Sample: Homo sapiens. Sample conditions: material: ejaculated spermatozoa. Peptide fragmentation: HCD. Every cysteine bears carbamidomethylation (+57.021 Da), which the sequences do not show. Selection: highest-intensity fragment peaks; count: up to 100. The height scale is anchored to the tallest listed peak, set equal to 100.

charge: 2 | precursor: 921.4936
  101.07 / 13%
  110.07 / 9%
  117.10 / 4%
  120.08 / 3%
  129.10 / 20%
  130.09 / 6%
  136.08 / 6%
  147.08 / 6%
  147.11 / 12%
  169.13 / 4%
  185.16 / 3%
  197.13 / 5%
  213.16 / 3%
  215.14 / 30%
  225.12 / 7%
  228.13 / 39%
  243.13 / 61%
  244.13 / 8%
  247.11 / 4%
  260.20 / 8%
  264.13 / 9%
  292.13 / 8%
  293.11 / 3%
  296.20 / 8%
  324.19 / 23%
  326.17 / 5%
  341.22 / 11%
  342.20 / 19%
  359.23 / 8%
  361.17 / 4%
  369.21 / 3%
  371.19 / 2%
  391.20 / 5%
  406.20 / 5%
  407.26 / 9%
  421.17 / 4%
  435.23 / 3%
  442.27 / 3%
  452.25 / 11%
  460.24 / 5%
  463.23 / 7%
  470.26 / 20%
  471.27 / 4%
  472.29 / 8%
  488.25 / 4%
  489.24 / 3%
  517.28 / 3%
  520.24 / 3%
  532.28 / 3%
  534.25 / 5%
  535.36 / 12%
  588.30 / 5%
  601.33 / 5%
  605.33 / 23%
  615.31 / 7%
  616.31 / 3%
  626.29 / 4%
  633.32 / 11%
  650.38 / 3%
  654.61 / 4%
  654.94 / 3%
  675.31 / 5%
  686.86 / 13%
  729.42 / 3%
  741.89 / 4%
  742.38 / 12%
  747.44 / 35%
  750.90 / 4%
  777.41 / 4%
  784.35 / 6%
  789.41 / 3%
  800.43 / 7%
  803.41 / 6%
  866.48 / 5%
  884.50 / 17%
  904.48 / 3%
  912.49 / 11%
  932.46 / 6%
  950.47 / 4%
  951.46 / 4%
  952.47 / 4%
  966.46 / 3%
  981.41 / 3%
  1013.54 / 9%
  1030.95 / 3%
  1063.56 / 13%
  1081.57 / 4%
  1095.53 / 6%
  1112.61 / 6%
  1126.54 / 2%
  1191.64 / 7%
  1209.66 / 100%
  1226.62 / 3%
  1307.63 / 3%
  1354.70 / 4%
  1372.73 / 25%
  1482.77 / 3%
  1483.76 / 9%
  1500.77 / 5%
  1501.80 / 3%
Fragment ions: [(147.11, "y1 +K"), (260.20, "y2 +L"), (407.26, "y3 +F"), (535.36, "y4 +K"), (650.38, "y5 +D"), (747.44, "y6 +P"), (884.50, "y7 +H"), (1013.54, "y8 +E"), (1112.61, "y9 +V"), (1209.66, "y10 +P"), (605.33, "y10^2"), (1372.73, "y11 +Y"), (686.86, "y11^2"), (1500.77, "y12 +Q"), (750.90, "y12^2"), (800.43, "y13^2 +V"), (243.13, "b2 +EL"), (342.20, "b3 +V"), (470.26, "b4 +Q"), (633.32, "b5 +Y"), (1307.63, "b11"), (129.10, "y1-18"), (130.09, "y1-17"), (729.42, "y6-18"), (866.48, "y7-18"), (1191.64, "y10-18"), (1354.70, "y11-18"), (1482.77, "y12-18"), (1483.76, "y12-17"), (741.89, "y12-18^2"), (742.38, "y12-17^2"), (225.12, "b2-18"), (324.19, "b3-18"), (452.25, "b4-18"), (615.31, "b5-18"), (215.14, "a2"), (442.27, "a4"), (912.49, "precursor-18^2"), (169.13, "int PV-28"), (185.16, "int LV-28"), (197.13, "int PV"), (213.16, "int LV"), (228.13, "int VQ"), (264.13, "int QY-28"), (292.13, "int QY"), (326.17, "int PVE"), (341.22, "int LVQ"), (391.20, "int VQY"), (463.23, "int PVEH"), (488.25, "int VQYP"), (601.33, "int PDKFL"), (675.31, "int PVEHPD"), (101.07, "Imm-Q"), (110.07, "Imm-H"), (120.08, "Imm-F"), (136.08, "Imm-Y")]
Call: ELVQYPVEHPDKFLK (firm)
Modified residues: none; Molecular formula: C87H132N20O24; Monoisotopic mass: 1840.9723 Da; Error: +0.2 ppm; Bonds covered: 13 of 14; Protein's organism: Homo sapiens; Measured neutral mass: 1840.973 Da; Order not shown by the fragments: E1-L2